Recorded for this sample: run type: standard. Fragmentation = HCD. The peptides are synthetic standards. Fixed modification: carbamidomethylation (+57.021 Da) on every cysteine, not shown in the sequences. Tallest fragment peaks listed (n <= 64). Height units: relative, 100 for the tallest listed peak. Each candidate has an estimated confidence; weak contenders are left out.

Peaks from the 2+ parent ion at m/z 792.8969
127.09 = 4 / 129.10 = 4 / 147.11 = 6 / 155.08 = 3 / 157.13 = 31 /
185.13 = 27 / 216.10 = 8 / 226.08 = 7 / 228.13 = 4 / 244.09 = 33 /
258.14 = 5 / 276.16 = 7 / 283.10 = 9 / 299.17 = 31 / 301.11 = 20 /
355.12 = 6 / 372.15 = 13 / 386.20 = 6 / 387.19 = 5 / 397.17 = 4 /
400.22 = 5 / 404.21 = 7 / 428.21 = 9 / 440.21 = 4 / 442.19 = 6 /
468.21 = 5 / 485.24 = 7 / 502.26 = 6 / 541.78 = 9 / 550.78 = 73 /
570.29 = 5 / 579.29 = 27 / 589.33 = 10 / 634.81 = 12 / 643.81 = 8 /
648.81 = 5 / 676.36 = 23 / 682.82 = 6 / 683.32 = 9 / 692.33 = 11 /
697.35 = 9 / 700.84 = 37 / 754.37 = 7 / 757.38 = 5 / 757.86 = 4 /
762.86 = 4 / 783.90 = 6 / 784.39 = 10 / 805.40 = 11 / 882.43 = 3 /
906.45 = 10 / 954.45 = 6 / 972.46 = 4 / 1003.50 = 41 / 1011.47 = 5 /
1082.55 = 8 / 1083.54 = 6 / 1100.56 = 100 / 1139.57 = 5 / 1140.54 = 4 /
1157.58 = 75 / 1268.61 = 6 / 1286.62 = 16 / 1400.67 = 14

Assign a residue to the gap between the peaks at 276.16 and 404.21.
The gap is 128.05, which matches glutamine (Q), residue mass 128.06.

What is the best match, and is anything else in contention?
* AINEGPPTESGKQEK [very strong, 99%]

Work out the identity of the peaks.
GP-CO internal 127.09 | y1-H2O+ 129.10 | y1+ 147.11 | GP internal 155.08 | a2+ 157.13 | b2+ 185.13 | NE-CO internal 216.10 | NE-H2O internal 226.08 | IN internal 228.13 | NE internal 244.09 | y2-H2O+ 258.14 | y2+ 276.16 | NEG-H2O internal 283.10 | b3+ 299.17 | NEG internal 301.11 | y3-H2O+ 386.20 | y3-NH3+ 387.19 | a4+ 400.22 | y3+ 404.21 | b4+ 428.21 | b5-NH3+ 468.21 | b5+ 485.24 | y9++ 502.26 | y10-H2O++ 541.78 | y10++ 550.78 | y11-H2O++ 570.29 | y11++ 579.29 | y5+ 589.33 | y12-H2O++ 634.81 | y12++ 643.81 | y6+ 676.36 | y13-NH3++ 692.33 | y13++ 700.84 | y14++ 757.38 | p-H2O++ 783.90 | p-NH3++ 784.39 | y7+ 805.40 | y8+ 906.45 | y9+ 1003.50 | y10-H2O+ 1082.55 | y10-NH3+ 1083.54 | y10+ 1100.56 | y11-H2O+ 1139.57 | y11-NH3+ 1140.54 | y11+ 1157.58 | y12-H2O+ 1268.61 | y12+ 1286.62 | y13+ 1400.67

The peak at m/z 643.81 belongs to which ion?
That peak, m/z 643.81, is y12++: the last 12 residues (EGPPTESGKQEK), charge 2+.

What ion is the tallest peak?
Identity of m/z 1100.56: y10+ - the last 10 residues (PPTESGKQEK), charge 1+.

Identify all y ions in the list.
y1, y2, y3, y5, y6, y7, y8, y9, y10, y11, y12, y13 and y14.